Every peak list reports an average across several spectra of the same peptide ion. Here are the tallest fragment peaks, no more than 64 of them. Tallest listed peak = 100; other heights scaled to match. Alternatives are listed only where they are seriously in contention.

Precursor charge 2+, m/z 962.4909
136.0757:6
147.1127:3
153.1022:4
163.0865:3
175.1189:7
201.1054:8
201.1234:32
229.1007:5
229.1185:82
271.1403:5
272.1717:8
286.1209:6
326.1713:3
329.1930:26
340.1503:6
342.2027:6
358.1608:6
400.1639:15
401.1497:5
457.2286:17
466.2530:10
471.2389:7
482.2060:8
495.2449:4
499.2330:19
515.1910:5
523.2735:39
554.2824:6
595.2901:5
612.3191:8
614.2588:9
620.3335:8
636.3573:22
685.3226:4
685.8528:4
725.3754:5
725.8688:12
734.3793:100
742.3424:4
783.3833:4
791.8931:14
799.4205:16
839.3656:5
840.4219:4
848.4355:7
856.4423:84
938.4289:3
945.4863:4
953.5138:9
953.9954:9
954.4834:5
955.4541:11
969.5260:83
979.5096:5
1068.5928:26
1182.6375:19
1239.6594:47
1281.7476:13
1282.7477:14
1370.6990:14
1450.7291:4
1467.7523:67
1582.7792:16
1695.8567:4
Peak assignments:
* 175.1189 = y1
* 272.1717 = y2
* 329.1930 = y3
* 466.2530 = y4
* 523.2735 = y5
* 636.3573 = y6
* 799.4205 = y7
* 856.4423 = y8
* 969.5260 = y9
* 1068.5928 = y10
* 1182.6375 = y11
* 1239.6594 = y12
* 620.3335 = y12++
* 1370.6990 = y13
* 685.8528 = y13++
* 1467.7523 = y14
* 734.3793 = y14++
* 1582.7792 = y15
* 791.8931 = y15++
* 1695.8567 = y16
* 848.4355 = y16++
* 229.1185 = b2
* 342.2027 = b3
* 457.2286 = b4
* 554.2824 = b5
* 685.3226 = b6
* 742.3424 = b7
* 955.4541 = b9
* 1450.7291 = y14-NH3
* 725.8688 = y14-NH3++
* 783.3833 = y15-NH3++
* 839.3656 = b8-NH3
* 938.4289 = b9-NH3
* 201.1234 = a2
* 201.1054 = int PM-CO
* 229.1007 = int PM
* 271.1403 = int GNV
* 286.1209 = int PMG
* 326.1713 = int IDP
* 340.1503 = int EID-H2O
* 358.1608 = int EID
* 400.1639 = int PMGN
* 401.1497 = int DPMG
* 471.2389 = int YIGH
* 499.2330 = int PMGNV
* 612.3191 = int PMGNVL
* 136.0757 = imm(Y)
Candidate peptides:
* VEIDPMGNVLGYIGHGPR 99%
Modified residues: none
Chemical formula: C85H134N24O25S
Calculated monoisotopic mass: 1922.9673 Da
Share of listed intensity explained: 89%
Bond coverage: 16 of 17
From protein: Uncharacterized protein YgeY (ygeY, P65807)
Taxon: Escherichia coli
Order taken from the database: V1-E2

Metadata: Organism of origin: Escherichia coli. Fragmentation was carried out by HCD.